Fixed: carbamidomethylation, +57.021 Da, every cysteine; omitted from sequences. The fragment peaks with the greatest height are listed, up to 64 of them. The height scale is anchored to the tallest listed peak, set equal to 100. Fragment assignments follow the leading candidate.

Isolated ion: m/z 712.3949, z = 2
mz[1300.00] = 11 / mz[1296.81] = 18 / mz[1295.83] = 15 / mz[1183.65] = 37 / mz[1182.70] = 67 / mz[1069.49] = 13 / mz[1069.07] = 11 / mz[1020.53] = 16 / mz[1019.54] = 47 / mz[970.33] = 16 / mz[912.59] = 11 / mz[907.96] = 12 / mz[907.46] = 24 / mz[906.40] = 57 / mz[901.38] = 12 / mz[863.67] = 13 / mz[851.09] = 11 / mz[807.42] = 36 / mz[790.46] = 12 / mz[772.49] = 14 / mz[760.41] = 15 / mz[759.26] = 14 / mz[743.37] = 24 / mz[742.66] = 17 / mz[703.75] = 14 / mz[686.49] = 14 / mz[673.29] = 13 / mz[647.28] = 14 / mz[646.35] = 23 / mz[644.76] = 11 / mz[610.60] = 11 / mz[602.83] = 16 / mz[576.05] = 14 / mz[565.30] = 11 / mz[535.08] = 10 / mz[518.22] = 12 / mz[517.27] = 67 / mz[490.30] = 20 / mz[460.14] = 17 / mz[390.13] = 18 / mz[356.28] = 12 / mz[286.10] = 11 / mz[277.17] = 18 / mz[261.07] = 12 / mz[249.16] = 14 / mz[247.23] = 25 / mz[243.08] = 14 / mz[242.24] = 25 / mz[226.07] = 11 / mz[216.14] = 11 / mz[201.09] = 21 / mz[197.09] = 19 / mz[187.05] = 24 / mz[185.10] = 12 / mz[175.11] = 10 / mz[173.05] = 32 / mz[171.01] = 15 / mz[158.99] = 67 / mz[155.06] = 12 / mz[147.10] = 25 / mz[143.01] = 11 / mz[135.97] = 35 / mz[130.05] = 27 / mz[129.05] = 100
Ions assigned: {"y1+ +K": 147.10, "y4+ +PSE": 460.14, "y5+ +G": 517.27, "y6+ +E": 646.35, "y7+ +I": 759.26, "y8+ +F": 906.40, "y9+ +L": 1019.54, "y10+ +Y": 1182.70, "y11+ +L": 1295.83, "b2+ +KL": 242.24, "y1-H2O+": 129.05, "b6-H2O+": 760.41, "a4+": 490.30, "imm(Y)": 135.97, "y5+ 13C": 518.22, "y9+ 13C": 1020.53, "y10+ 13C": 1183.65}
Peptide call: KLYLFIEGPSEK [high, 99%]
Modified residues: none
Cleavages seen: 9 of 11
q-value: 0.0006
Precursor neutral mass: 1422.775 Da

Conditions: Organism(s): Arabidopsis thaliana. Conditions of this sample: material: seedlings (2-week-old); extract: anti-GFP immunoprecipitate. For digestion, trypsin was used. Acquisition instrument: Orbitrap Fusion. Low-resolution MS/MS; allow 0.5 m/z on fragment masses.